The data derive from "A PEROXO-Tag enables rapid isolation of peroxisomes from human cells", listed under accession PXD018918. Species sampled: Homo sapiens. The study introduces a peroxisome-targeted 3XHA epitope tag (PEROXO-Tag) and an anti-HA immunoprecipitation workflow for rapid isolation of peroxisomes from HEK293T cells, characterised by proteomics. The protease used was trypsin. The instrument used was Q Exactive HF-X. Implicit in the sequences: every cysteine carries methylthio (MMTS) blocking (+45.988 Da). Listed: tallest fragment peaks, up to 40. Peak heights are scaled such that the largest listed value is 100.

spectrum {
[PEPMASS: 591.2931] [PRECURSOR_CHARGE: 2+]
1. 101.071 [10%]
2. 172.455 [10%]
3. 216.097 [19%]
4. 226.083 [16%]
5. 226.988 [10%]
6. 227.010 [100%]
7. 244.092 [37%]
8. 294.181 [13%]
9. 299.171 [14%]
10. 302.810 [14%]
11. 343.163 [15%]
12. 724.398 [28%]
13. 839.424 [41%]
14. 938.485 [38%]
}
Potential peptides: {"NEVDSTLTFR": "90%"}
Mods: none
Precursor mass error: -0.7 ppm
Share of listed intensity explained: 53%
Bond coverage: 3 of 9
Organism: Homo sapiens
Neutral mass: 1180.572 Da
Order not fixed by the main ion series: N1-E2, S5-R10
Identified fragments:
y7 839.424
y8 938.485
b2 244.092
y6 724.398
a2 216.097
b2-H2O 226.083
b3 343.163